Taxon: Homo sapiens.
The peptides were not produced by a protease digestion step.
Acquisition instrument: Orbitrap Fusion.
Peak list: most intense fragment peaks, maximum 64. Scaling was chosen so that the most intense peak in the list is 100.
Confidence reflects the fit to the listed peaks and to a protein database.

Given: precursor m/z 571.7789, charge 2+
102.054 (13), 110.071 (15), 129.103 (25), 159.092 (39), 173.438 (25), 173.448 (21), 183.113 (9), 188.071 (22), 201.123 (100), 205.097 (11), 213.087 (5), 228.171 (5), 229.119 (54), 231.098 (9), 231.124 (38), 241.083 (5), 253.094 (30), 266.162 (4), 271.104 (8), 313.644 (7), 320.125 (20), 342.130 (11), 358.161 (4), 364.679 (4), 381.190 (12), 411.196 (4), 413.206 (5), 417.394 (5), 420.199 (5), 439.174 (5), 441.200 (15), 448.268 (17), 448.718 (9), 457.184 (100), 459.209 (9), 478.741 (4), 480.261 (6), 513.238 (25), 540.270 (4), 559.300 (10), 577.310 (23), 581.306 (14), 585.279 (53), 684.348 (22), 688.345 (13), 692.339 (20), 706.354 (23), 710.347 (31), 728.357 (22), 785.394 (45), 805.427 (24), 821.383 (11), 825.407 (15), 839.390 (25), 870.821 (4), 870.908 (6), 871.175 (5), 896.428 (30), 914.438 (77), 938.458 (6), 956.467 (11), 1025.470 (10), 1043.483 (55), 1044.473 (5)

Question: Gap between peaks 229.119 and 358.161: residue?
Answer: It works out to 129.042, which fits glutamate (E) (residue mass 129.043).

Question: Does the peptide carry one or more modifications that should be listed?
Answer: Negative.

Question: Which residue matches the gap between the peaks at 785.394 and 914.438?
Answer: The step is 129.044; glutamate (E) has residue mass 129.043 and matches it.

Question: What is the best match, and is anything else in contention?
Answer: {"VEETVKHDW": "very strong, 99%"}

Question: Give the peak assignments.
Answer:
ion	m/z
immonium E	102.054
immonium H	110.071
immonium W	159.092
a_2	201.123
y_1	205.097
int. ET-18	213.087
int. VK	228.171
b_2	229.119
int. ET	231.098
int. HD	253.094
int. KH	266.162
y_2	320.125
b_3	358.161
int. KHD	381.190
y_3-18	439.174
b_4-18	441.200
y_7-18^2	448.718
y_3	457.184
b_4	459.209
int. VKHD	480.261
y_8-18^2	513.238
b_5-18	540.270
y_4	585.279
y_5	684.348
y_6	785.394
b_7-18	805.427
y_7-18	896.428
y_7	914.438
b_8	938.458
y_8-18	1025.470
y_8	1043.483

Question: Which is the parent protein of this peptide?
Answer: Thioredoxin reductase 1, cytoplasmic (TXNRD1, Q16881), residues 240 to 248.

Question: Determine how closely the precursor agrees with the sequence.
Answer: Calculated m/z 571.7775 implies an error of +2.5 ppm.

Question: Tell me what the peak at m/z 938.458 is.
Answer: m/z 938.458 represents b_8, namely the first 8 residues (VEETVKHD), charge 1+.

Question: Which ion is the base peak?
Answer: The ion a_2 accounts for m/z 201.123: the first 2 residues (VE), charge 1+, minus CO.